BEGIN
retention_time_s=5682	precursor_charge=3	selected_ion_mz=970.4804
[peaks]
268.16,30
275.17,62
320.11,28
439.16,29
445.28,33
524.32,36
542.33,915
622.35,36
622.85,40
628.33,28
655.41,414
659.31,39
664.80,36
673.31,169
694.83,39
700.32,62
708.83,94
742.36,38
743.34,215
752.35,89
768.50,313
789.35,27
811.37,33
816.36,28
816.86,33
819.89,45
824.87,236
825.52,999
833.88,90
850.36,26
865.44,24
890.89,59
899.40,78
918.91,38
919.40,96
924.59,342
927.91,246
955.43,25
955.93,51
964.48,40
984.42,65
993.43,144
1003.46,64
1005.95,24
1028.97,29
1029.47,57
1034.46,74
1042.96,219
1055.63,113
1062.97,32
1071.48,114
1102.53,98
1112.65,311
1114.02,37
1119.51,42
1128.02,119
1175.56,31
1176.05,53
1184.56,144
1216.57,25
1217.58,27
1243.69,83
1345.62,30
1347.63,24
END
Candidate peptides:
  GLYHGVDNFVNEASFM[Oxidation]GMVGLLPGLAGK: 99%
Theoretical neutral mass: 2908.4252 Da
Precursor mass error: -2.0 ppm
Cleavages seen: 16 of 27
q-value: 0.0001
Order not shown by the fragments: G1-D7, N8-F9, F15-M16, G24-L25, A26-K28
Fragment matches: y3 275.17 | y5 445.28 | y6 542.33 | y7 655.41 | y8 768.50 | y9 825.52 | y10 924.59 | y11 1055.63 | y12 1112.65 | b7 742.36 | b9 1003.46 | b10 1102.53 | b11 1216.57 | b12 1345.62 | b12²⁺ 673.31 | b13²⁺ 708.83 | b14²⁺ 752.35 | b16²⁺ 899.40 | b17²⁺ 927.91 | b18²⁺ 993.43 | b19²⁺ 1042.96 | b20²⁺ 1071.48 | b21²⁺ 1128.02 | b22²⁺ 1184.56 | b12-NH3²⁺ 664.80 | b13-NH3²⁺ 700.32 | b14-H2O²⁺ 743.34 | b16-NH3²⁺ 890.89 | b17-H2O²⁺ 918.91 | b17-NH3²⁺ 919.40 | b18-H2O²⁺ 984.42 | b19-NH3²⁺ 1034.46 | b20-NH3²⁺ 1062.97 | b21-NH3²⁺ 1119.51 | b22-H2O²⁺ 1175.56 | b22-NH3²⁺ 1176.05 | p-H2O³⁺ 964.48 | int LPG 268.16 | int SFM[Oxidation]G 439.16 | b11 M+1 1217.58

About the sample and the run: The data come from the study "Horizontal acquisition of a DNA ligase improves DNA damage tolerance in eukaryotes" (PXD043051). This sample is of Adineta vaga origin. Experimental condition: material: whole animal soluble protein extract. The sample was digested using trypsin. MS used: timsTOF Pro.